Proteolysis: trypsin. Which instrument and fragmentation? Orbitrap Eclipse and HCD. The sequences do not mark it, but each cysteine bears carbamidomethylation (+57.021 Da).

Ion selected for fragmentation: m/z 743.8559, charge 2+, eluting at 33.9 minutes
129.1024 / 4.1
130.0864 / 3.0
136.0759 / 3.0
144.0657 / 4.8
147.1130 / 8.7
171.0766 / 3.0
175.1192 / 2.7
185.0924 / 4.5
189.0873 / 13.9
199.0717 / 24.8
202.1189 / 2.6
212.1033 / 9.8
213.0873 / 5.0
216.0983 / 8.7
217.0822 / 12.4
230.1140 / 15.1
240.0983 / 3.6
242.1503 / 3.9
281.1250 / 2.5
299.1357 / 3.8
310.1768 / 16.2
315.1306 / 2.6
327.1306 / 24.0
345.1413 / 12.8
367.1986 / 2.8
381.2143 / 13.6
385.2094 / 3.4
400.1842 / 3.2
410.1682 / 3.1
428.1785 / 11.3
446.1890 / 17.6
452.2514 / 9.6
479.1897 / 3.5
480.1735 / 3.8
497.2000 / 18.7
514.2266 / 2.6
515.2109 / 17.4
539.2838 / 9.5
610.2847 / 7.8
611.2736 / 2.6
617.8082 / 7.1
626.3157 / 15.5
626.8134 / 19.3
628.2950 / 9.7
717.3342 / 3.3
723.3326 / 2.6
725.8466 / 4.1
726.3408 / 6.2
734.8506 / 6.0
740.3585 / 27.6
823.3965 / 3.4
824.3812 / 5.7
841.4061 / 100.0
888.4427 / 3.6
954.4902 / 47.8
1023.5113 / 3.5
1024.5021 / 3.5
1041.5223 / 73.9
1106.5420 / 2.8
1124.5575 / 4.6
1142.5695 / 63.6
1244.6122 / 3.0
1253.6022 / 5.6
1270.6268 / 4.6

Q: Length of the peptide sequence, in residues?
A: Peptide length = 14 residues.

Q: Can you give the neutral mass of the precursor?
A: (m/z − 1.00728) × 2 = 1485.697 Da.

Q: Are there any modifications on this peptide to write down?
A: No, none to report.

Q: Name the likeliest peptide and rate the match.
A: DTQTSITNSSAAYK, probability 0.99

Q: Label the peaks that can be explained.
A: 129.1024 = y1-H2O, 130.0864 = y1-NH3, 136.0759 = imm(Y), 147.1130 = y1, 189.0873 = a2, 199.0717 = b2-H2O, 202.1189 = int TQ-CO, 212.1033 = int TQ-H2O, 216.0983 = int TN, 217.0822 = b2, 230.1140 = int TQ, 310.1768 = y2, 327.1306 = b3-H2O, 345.1413 = b3, 381.2143 = y3, 428.1785 = b4-H2O, 446.1890 = b4, 452.2514 = y4, 515.2109 = b5-H2O, 539.2838 = y5, 626.3157 = y6, 626.8134 = y12-H2O++, 628.2950 = b6-H2O, 723.3326 = y7-NH3, 734.8506 = p-H2O++, 740.3585 = y7, 823.3965 = y8-H2O, 824.3812 = y8-NH3, 841.4061 = y8, 954.4902 = y9, 1023.5113 = y10-H2O, 1024.5021 = y10-NH3, 1041.5223 = y10, 1124.5575 = y11-H2O, 1142.5695 = y11, 1253.6022 = y12-NH3, 1270.6268 = y12

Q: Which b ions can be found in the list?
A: b2, b3 and b4.

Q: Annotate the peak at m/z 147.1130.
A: At m/z 147.1130 the ion is y1, which denotes the last residue (K), charge 1+.

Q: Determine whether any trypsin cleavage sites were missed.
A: No, none.